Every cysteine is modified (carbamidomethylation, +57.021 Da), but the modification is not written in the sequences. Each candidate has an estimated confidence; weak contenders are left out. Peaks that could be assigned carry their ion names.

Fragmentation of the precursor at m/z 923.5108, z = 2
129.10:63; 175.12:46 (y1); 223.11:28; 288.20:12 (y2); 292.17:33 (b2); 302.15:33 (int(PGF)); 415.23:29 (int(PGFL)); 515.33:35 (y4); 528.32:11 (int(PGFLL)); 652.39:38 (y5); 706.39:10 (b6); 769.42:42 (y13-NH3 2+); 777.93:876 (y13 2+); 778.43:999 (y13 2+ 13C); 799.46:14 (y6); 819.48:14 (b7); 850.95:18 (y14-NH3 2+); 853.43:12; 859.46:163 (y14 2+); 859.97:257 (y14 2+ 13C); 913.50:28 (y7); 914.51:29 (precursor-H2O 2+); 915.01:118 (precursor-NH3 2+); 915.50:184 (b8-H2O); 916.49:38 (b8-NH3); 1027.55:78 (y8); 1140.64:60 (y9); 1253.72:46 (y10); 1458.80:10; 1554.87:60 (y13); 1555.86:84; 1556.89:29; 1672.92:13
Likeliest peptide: KYPGFLLNNFHNLLR, 99%
Modifications: none; Formula: C88H132N24O20; Precursor mass error: +1.1 ppm; Cleavages seen: 11 of 14; From protein: Short transient receptor potential channel 4-associated protein (TRPC4AP, Q8TEL6); Taxon: Homo sapiens; Observed mass: 1845.007 Da; Order not fixed by the main ion series: P3-F5, N12-L13

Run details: The sample was taken from Homo sapiens. Protease: trypsin. The technique used to fragment the peptides was HCD.